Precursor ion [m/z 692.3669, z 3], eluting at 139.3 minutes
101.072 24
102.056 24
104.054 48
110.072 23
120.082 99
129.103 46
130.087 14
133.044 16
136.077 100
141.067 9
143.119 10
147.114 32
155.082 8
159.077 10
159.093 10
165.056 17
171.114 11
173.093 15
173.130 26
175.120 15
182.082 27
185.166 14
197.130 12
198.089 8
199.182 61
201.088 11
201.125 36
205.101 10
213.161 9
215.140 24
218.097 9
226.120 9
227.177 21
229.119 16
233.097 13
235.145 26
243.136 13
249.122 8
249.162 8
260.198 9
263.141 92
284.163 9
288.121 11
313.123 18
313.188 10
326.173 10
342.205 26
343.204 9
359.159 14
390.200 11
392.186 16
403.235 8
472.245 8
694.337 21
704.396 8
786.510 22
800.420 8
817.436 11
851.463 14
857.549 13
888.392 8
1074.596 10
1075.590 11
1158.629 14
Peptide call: TGEAITAEDIGC[Carbamidomethyl]AGAITALLK
Reliability: 90%
PTMs: carbamidomethylation on C12 | Elemental formula: C88H151N23O32S | Explained intensity: 20% | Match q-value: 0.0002 | Protein: Mis12p (MIS12, A0A1D8PRL4) | Residues the ladder does not order: T1-G2, T6-D9, G11-C12, G14-L19
Ion assignments:
- 102.056: imm. E
- 129.103: y1-H2O
- 130.087: y1-NH3
- 133.044: imm. C(cam)
- 141.067: b2-H2O
- 147.114: y1
- 159.077: b2
- 260.198: y2
- 288.121: b3
- 359.159: b4
- 472.245: b5
- 786.510: y8
- 857.549: y9
- 888.392: b9
- 1074.596: y11
- 1075.590: y11+i

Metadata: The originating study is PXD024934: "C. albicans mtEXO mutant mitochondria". Sampled organism(s): Candida albicans. The sample: material: isolated mitochondria; extract: FASP trypsin digest. Protease used: trypsin. Instrument: LTQ Orbitrap Elite, HCD.